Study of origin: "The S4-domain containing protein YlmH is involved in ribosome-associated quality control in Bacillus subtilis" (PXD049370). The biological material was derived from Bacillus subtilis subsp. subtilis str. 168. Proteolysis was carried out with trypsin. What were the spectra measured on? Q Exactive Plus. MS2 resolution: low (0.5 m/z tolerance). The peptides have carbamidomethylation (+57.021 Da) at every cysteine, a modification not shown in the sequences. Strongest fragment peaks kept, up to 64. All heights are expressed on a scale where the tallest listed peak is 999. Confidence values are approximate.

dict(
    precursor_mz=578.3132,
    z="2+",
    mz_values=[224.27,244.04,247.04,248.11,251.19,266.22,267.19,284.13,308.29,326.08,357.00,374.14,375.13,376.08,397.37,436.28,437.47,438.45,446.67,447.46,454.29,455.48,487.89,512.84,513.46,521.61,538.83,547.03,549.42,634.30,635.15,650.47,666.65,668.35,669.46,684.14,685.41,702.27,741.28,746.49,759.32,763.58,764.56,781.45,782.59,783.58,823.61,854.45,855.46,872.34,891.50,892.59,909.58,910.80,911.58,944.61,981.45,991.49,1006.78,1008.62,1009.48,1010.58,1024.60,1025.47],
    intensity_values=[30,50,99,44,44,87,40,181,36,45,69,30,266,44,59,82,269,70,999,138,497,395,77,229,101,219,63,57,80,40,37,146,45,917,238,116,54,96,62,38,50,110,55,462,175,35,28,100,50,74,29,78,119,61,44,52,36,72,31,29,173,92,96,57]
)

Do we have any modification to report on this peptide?
No, none.

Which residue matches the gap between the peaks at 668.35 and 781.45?
A gap of 113.10 fits leucine or isoleucine (L/I), residue mass 113.08.

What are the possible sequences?
MDQLTIGIHK
Confidence: 99%
Close rivals: -

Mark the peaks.
668.35 (y6), 454.29 (y4), 781.45 (y7), 375.13 (b3), 669.46 (y6 isotope), 512.84 (y9++), 284.13 (y2), 782.59 (y7 isotope), 1009.48 (b9), 650.47 (y6-H2O), 909.58 (y8), 854.45 (b8-H2O), 247.04 (b2), 1024.60 (y9), 702.27 (b6), 1010.58 (b9 isotope), 266.22 (y2-H2O), 436.28 (y4-H2O), 872.34 (b8), 991.49 (b9-H2O), 357.00 (b3-H2O), 741.28 (b7-H2O), 397.37 (y3), 1025.47 (y9 isotope), 759.32 (b7), 376.08 (b3 isotope), 981.45 (a9), 891.50 (y8-H2O)

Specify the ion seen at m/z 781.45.
m/z 781.45 corresponds to y7, i.e. the last 7 residues (LTIGIHK), charge 1+.

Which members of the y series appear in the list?
y2, y3, y4, y6, y7, y8 and y9.